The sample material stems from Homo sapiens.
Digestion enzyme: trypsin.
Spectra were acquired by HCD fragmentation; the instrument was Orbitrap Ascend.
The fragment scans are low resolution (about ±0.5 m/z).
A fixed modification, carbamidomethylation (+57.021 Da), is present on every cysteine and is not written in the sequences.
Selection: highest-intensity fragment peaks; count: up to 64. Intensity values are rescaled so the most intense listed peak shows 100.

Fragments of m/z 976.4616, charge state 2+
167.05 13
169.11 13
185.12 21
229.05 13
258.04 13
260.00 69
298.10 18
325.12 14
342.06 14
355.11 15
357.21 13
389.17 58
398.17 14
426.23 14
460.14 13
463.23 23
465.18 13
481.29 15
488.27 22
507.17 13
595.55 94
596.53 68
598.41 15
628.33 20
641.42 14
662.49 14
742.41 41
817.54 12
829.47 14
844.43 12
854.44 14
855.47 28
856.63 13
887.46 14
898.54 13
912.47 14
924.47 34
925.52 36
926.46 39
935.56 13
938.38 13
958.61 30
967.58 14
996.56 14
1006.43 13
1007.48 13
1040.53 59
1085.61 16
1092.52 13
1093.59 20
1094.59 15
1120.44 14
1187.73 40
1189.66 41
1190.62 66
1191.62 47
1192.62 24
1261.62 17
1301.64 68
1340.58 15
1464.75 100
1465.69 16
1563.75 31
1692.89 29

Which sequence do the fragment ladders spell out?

Precursor: m/z 976.4616; charge: 2+; neutral mass: 1950.909 Da.

From the C-terminus, the y series, with water plus one proton (19.018) as its origin:
y? 185.12: +166.10 = residues not identified by this step
y? 298.10: +112.98 = L/I
y? 628.33: +330.23 = residues not identified by this step
y? 742.41: +114.08 = N
y? 855.47: +113.06 = L/I
y? 926.46: +70.99 = A
y? 1040.53: +114.07 = N
y? 1187.73: +147.20 = F
y? 1301.64: +113.91 = N
y? 1464.75: +163.11 = Y
y? 1563.75: +99.00 = V
y? 1692.89: +129.14 = E
Remainder from the last y ion to MH+: 259.03 = a gap that could be C(+57.02) + V, or K/Q + M

The b ladder begins at 1.007 (a proton) and is read from the N-terminus:
b2 260.00: +258.99 = a gap that could be C(+57.02) + V, or K/Q + M
b3 389.17: +129.17 = E
b4 488.27: +99.10 = V
b? 912.47: +424.20 = residues not identified by this step

So far the sequence reads [258.99]EVYNFNALN[330.23]L[166.10], with masses in place of the unread parts. Leu and Ile weigh the same, so both are written L.

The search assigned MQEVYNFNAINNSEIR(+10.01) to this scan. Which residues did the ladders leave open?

The gap of 258.99 is MQ, calculated 259.099.
The gap of 330.23 is NSE, calculated 330.118.
The gap of 166.10 is R(+10.01), calculated 166.109.
Calculated mass 1950.913 Da; observed 1950.909 Da.

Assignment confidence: firm, 99%
Peaks accounted for:
1464.75,y12
260.00,b2
1301.64,y11
1040.53,y9
389.17,b3
742.41,y6
1187.73,y10
926.46,y8
1563.75,y13
1692.89,y14
855.47,y7
488.27,b4
185.12,y1
628.33,y5
298.10,y2
1465.69,y12 iso1
912.47,b7
967.58,p-H2O++
856.63,y7 iso1
460.14,a4
167.05,y1-H2O